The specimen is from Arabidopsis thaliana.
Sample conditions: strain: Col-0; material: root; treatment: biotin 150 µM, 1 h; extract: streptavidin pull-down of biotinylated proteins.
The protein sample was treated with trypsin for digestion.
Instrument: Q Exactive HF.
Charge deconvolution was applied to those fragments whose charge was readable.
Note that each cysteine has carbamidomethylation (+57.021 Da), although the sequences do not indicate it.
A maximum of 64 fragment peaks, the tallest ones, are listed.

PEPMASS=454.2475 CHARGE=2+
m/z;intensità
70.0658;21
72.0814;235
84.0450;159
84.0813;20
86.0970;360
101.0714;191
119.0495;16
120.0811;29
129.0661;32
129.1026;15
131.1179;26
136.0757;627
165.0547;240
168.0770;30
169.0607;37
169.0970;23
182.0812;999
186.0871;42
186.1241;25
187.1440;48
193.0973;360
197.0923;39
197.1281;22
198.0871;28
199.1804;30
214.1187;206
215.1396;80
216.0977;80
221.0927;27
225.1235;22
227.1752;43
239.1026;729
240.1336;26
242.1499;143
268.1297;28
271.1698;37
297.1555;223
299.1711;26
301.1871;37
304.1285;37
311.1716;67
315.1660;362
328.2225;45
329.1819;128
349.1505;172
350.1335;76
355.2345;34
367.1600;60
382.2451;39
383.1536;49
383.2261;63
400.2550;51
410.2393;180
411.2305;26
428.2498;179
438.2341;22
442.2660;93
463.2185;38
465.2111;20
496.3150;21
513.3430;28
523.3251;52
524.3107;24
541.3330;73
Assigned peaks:
- 182.0812: y1 +Y
- 239.1026: y2 +G
- 367.1600: y3 +Q
- 214.1187: b2 +VN
- 315.1660: b3 +T
- 428.2498: b4 +L
- 541.3330: b5 +L
- 221.0927: y2-H2O
- 349.1505: y3-H2O
- 350.1335: y3-NH3
- 463.2185: y4-NH3
- 197.0923: b2-NH3
- 297.1555: b3-H2O
- 410.2393: b4-H2O
- 523.3251: b5-H2O
- 524.3107: b5-NH3
- 186.1241: a2
- 400.2550: a4
- 513.3430: a5
- 186.0871: internal QG
- 187.1440: internal TL-CO
- 197.1281: internal TL-H2O
- 198.0871: internal NT-H2O
- 199.1804: internal LL-CO
- 215.1396: internal TL
- 216.0977: internal NT
- 227.1752: internal LL
- 242.1499: internal LQ
- 299.1711: internal LQG
- 311.1716: internal NTL-H2O
- 328.2225: internal TLL
- 329.1819: internal NTL
- 355.2345: internal LLQ
- 442.2660: internal NTLL
- 72.0814: imm(V)
- 84.0450: imm(Q-NH3)
- 86.0970: imm(L/I)
- 101.0714: imm(Q)
- 136.0757: imm(Y)
Best match: VNTLLQGY, probability 99%
Formula: C41H66N10O13 | Calculated mass: 906.4811 Da | Explained intensity: 83% | Cleavages seen: 6 of 7 | Precursor neutral mass: 906.480 Da